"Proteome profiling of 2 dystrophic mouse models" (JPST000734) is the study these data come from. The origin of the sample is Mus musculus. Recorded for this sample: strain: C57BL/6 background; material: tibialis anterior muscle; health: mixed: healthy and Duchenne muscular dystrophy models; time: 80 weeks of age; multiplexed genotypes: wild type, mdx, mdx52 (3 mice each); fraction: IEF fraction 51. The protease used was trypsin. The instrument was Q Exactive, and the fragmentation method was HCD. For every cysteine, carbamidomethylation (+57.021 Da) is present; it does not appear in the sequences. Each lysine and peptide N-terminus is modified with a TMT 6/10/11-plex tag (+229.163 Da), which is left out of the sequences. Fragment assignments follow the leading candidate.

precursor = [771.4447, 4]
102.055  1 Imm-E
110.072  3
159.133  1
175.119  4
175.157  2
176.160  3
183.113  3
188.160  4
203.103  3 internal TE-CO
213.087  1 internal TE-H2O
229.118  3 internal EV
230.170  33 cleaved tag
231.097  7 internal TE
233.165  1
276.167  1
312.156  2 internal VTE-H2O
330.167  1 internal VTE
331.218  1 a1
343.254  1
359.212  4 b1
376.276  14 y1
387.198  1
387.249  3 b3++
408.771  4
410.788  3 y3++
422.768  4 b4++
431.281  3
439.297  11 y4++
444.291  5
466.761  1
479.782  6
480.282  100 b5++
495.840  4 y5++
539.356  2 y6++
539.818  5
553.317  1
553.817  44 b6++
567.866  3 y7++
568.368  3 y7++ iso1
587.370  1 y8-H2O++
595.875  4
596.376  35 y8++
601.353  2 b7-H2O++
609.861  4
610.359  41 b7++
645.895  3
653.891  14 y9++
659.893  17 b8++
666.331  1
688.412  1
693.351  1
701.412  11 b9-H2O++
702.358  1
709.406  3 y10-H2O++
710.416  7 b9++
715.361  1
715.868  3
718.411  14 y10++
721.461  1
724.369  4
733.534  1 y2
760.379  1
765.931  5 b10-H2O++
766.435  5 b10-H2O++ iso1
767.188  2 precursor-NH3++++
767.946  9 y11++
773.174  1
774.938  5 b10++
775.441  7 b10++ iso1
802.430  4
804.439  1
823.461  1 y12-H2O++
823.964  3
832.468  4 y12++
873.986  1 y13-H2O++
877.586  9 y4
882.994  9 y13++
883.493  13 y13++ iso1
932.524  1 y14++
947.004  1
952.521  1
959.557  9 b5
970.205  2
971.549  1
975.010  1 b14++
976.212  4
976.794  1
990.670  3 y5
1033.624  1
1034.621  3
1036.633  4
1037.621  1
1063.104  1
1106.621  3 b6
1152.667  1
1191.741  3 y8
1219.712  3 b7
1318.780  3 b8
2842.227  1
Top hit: EKGADFLVTEVEN[+0.9840]GGSLGSKK, very high
Molecular formula: C125[13C]16H232N28[15N]4O43; Precursor error: +4.1 ppm; Bond coverage: 19 of 20; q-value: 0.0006; Protein: Pyruvate kinase PKM (Pkm, P52480); Observed mass: 3081.750 Da; Residues the ladder does not order: K2-G3